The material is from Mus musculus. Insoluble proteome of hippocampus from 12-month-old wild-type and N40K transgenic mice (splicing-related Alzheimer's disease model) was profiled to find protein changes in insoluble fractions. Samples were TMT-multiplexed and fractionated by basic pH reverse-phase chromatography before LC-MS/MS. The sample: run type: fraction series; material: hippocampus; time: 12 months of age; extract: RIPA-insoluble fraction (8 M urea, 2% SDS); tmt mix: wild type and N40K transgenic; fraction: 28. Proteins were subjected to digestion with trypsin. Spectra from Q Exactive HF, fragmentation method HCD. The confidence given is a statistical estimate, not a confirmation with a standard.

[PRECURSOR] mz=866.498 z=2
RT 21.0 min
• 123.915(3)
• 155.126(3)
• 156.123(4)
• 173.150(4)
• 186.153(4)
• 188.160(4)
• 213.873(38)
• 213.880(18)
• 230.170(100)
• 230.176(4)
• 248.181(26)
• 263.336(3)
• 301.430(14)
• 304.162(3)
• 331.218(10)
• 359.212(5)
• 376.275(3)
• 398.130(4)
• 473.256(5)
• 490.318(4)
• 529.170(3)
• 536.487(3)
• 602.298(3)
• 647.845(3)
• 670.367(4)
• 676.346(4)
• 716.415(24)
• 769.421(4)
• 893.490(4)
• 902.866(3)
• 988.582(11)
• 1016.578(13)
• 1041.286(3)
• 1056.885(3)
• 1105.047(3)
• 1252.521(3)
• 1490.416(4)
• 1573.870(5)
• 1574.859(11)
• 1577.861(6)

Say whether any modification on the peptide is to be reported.
Yes, the peptide is modified: a TMT 6/10/11-plex tag on the N-terminus, a TMT 6/10/11-plex tag on K5 and a TMT 6/10/11-plex tag on K9.

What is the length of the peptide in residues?
Peptide length = 9 residues.

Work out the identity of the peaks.
376.28: y1 | 490.32: y2 | 716.42: y4 | 359.21: b1 | 473.26: b2 | 602.30: b3 | 1016.58: b5 | 331.22: a1 | 988.58: a5 | 230.17: intact tag

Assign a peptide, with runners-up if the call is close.
1) (+229.16)-ENEGK(+229.16)PENK(+229.16) (99%)